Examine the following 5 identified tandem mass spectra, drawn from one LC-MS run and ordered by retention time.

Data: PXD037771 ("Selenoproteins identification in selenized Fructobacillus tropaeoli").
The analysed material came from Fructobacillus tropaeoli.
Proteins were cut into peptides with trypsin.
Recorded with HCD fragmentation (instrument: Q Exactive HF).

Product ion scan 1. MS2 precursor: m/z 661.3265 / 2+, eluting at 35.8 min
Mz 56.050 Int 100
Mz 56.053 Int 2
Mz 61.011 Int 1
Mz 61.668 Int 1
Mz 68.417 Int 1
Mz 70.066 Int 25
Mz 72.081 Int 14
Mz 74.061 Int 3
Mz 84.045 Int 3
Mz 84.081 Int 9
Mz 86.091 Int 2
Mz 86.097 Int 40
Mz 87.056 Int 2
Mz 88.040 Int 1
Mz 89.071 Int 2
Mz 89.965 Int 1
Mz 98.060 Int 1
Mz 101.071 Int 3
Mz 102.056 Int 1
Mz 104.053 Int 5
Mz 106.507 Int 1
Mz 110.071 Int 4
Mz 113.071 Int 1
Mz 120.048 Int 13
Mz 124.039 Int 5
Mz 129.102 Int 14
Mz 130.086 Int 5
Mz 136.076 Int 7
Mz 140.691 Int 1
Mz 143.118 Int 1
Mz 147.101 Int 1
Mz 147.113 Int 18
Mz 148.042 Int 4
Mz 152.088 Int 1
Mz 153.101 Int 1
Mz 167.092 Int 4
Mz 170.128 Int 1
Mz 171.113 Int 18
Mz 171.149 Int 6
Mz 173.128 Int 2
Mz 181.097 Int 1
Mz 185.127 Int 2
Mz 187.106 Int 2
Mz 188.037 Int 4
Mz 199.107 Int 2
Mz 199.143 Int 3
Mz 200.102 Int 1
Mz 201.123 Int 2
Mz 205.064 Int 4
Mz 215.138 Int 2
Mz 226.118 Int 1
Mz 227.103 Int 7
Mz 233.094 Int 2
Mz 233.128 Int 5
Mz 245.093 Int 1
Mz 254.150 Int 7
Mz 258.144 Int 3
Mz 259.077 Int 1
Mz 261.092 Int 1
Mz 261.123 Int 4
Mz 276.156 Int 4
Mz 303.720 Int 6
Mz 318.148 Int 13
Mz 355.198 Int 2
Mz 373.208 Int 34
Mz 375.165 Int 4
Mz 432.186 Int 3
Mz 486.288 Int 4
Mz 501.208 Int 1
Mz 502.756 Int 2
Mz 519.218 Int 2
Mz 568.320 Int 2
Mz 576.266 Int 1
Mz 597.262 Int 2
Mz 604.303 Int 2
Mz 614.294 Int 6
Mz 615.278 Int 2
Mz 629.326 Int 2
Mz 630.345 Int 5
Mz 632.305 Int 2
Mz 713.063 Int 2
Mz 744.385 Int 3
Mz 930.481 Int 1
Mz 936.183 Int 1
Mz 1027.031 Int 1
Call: LGM(ox)PYNGSLPEK (99%)
Chemical formula: C58H92N14O19S
Precursor error: +0.0 ppm
Explained intensity: 49%
Labelled peaks:
70.066 → immonium P
84.045 → immonium E-H2O
84.081 → immonium K-NH3
86.097 → immonium L/I
87.056 → immonium N
102.056 → immonium E
104.053 → immonium M
129.102 → y1-H2O
130.086 → y1-NH3
136.076 → immonium Y
143.118 → a2
147.113 → y1
153.101 → b2-H2O
171.113 → b2
254.150 → b3-CH4SO
258.144 → y2-H2O
276.156 → y2
318.148 → b3
355.198 → y3-H2O
373.208 → y3
375.165 → int PYN
432.186 → int PYNG
486.288 → y4
502.756 → y9++
519.218 → int PYNGS
629.326 → precursor-CH4SO++
630.345 → y6
632.305 → int PYNGSL
744.385 → y7

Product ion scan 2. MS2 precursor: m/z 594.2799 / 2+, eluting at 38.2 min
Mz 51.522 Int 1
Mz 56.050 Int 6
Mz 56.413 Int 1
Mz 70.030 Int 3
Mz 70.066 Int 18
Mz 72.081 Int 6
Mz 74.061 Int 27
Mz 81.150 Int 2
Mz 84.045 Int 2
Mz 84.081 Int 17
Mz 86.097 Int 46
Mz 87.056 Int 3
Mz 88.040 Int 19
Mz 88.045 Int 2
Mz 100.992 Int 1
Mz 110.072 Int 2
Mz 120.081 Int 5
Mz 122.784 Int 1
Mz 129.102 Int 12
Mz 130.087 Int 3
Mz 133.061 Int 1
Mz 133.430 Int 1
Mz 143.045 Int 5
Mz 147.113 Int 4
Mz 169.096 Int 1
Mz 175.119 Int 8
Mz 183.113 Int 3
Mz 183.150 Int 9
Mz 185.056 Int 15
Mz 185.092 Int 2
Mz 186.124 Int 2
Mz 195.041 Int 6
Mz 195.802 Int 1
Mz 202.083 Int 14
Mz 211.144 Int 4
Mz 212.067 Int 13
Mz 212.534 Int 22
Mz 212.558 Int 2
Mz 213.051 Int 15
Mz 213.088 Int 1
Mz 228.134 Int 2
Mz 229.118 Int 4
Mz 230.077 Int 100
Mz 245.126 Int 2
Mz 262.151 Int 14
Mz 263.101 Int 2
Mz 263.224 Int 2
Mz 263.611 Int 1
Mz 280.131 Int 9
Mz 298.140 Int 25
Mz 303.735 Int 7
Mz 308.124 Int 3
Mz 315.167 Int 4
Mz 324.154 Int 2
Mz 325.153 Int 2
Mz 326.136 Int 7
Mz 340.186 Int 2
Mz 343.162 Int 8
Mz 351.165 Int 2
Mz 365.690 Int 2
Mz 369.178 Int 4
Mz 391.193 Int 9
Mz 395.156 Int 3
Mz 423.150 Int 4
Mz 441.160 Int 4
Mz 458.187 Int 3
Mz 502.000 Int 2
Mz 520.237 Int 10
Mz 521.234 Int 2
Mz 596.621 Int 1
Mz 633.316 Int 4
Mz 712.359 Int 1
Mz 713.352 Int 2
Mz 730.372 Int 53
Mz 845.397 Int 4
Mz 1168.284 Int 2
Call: DNLDPIEESR (99%)
Chemical formula: C48H78N14O21
Precursor error: -1.1 ppm
Explained intensity: 64%
Labelled peaks:
70.066 → immonium P
84.045 → immonium E-H2O
86.097 → immonium L/I
87.056 → immonium N
88.040 → a1
175.119 → y1
183.150 → int PI-CO
185.092 → int DP-CO
202.083 → a2
211.144 → int PI
212.067 → b2-H2O
213.051 → b2-NH3
213.088 → int DP
228.134 → int NL
229.118 → int LD
230.077 → b2
245.126 → y2-NH3
262.151 → y2
315.167 → a3
325.153 → b3-H2O
326.136 → b3-NH3
340.186 → int PIE
343.162 → b3
365.690 → y6++
391.193 → y3
441.160 → b4-NH3
458.187 → b4
520.237 → y4
633.316 → y5
712.359 → y6-H2O
713.352 → y6-NH3
730.372 → y6
845.397 → y7

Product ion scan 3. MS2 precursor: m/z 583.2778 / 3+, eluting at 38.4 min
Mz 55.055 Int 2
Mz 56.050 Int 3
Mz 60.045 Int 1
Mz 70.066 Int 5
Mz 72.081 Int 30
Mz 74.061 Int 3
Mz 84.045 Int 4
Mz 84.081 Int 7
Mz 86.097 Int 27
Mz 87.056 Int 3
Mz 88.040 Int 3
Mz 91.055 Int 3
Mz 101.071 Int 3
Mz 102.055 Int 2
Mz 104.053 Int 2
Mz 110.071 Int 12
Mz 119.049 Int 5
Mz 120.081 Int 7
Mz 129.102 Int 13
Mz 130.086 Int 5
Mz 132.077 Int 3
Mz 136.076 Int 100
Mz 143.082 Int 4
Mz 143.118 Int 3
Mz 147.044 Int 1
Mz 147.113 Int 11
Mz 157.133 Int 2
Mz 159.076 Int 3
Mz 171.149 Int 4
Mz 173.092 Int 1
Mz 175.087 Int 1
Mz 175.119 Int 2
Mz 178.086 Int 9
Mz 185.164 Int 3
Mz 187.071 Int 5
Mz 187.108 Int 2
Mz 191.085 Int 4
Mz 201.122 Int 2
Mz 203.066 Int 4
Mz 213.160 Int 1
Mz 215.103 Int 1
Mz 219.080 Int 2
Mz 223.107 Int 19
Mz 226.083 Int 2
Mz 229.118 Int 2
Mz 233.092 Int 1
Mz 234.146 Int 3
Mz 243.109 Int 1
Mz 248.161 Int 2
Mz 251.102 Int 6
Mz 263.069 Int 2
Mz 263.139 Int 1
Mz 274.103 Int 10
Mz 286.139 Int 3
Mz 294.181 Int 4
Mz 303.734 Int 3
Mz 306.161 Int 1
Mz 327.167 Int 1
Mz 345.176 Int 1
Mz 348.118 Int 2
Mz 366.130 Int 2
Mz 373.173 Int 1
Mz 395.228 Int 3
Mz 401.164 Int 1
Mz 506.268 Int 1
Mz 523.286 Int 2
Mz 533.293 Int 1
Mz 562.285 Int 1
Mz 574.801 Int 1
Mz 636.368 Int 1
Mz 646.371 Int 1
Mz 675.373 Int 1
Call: YSDAVDM(ox)ADKIQTFK (99%)
Chemical formula: C76H118N18O27S
Precursor error: -1.1 ppm
Explained intensity: 75%
Labelled peaks:
60.045 → immonium S
72.081 → immonium V
74.061 → y1++
84.045 → immonium Q-NH3
84.081 → immonium K-NH3
86.097 → immonium L/I
88.040 → immonium D
101.071 → immonium Q
104.053 → immonium M
120.081 → immonium F
129.102 → y1-H2O
130.086 → y1-NH3
136.076 → immonium Y
147.113 → y1
159.076 → int DA-CO
187.071 → int DA
187.108 → int VD-CO
191.085 → int M(ox)A-CO
203.066 → int SD
215.103 → int VD
219.080 → int M(ox)A
223.107 → a2
233.092 → b2-H2O
251.102 → b2
263.069 → int DM(ox)
274.103 → int SDA
286.139 → int DAV
294.181 → y2
348.118 → b3-H2O
366.130 → b3
373.173 → int SDAV
395.228 → y3
401.164 → int DAVD
523.286 → y4
636.368 → y5

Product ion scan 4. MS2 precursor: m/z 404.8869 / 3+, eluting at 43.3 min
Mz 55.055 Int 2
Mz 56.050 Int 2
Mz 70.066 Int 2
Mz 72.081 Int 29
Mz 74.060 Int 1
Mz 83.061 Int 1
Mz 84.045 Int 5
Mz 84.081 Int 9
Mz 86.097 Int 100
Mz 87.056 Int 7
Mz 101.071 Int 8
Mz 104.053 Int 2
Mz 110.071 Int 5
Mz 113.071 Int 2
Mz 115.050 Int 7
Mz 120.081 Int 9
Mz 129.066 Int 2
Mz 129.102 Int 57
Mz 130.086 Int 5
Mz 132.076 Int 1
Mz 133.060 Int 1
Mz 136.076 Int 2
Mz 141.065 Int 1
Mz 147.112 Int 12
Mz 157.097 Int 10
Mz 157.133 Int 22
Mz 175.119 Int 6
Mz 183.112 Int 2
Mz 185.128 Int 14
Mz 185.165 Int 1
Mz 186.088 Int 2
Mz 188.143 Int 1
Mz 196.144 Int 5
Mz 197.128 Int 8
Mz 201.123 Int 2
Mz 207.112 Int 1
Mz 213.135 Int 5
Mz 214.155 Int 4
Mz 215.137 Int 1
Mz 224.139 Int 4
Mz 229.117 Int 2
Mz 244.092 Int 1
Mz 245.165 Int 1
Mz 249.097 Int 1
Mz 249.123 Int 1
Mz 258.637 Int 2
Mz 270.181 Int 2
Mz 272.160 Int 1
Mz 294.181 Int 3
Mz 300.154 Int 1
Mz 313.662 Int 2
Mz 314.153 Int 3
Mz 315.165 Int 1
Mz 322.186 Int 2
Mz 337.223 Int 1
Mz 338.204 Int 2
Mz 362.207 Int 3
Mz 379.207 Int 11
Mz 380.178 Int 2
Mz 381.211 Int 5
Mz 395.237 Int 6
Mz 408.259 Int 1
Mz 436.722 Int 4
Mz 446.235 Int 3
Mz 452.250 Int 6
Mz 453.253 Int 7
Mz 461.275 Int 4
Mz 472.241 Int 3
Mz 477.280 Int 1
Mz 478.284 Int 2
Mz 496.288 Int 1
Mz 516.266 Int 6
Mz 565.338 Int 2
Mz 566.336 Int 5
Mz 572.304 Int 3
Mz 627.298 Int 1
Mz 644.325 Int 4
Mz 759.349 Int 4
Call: GVLALDQHGFR (99%)
Chemical formula: C54H85N17O15
Precursor error: -1.8 ppm
Explained intensity: 67%
Labelled peaks:
72.081 → immonium V
84.045 → immonium Q-NH3
86.097 → immonium L/I
101.071 → immonium Q
110.071 → immonium H
120.081 → immonium F
129.102 → a2
157.097 → b2
157.133 → int LA-CO
175.119 → y1
185.128 → int LA
201.123 → int LD-CO
229.117 → int LD
244.092 → int DQ
258.637 → y4++
270.181 → b3
300.154 → int ALD
314.153 → y5-NH3++
322.186 → y2
379.207 → y3
380.178 → y6++
436.722 → y7++
446.235 → b9++
472.241 → y8++
516.266 → y4
627.298 → y5-NH3
644.325 → y5
759.349 → y6

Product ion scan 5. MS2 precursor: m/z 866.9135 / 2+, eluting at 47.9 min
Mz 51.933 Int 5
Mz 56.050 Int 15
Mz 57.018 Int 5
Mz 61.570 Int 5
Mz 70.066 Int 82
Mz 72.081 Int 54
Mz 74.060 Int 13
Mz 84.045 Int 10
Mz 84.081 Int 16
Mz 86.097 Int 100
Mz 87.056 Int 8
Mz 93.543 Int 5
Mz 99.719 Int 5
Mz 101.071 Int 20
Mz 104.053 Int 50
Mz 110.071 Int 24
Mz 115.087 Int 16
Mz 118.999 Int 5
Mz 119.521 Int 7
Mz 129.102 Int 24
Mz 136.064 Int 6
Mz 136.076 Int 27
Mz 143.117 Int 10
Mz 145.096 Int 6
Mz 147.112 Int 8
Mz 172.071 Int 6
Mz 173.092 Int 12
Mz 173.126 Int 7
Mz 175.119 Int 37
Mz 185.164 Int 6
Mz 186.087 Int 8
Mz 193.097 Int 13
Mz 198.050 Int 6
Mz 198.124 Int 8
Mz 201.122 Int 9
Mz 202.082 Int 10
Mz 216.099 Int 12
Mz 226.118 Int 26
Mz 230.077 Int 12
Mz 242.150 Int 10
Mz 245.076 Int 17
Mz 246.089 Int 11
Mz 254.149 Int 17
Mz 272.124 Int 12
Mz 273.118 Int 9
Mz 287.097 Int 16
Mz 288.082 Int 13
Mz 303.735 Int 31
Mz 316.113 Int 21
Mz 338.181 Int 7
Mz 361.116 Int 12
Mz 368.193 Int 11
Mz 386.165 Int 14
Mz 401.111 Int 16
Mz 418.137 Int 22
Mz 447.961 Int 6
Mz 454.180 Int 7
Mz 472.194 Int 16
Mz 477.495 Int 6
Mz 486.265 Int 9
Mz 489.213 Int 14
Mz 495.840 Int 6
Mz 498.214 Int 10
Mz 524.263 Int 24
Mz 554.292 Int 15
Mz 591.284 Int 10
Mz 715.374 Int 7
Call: MNDGVANVTGHIWYR (90%)
Chemical formula: C76H113N23O22S
Precursor error: -1.5 ppm
Explained intensity: 42%
Labelled peaks:
72.081 → immonium V
74.060 → immonium T
86.097 → immonium L/I
87.056 → immonium N
104.053 → immonium M
110.071 → immonium H
136.076 → immonium Y
175.119 → y1
246.089 → b2
272.124 → int DGV
287.097 → int NDG
338.181 → y2
361.116 → b3
386.165 → int NDGV
401.111 → b4-NH3
418.137 → b4
524.263 → y3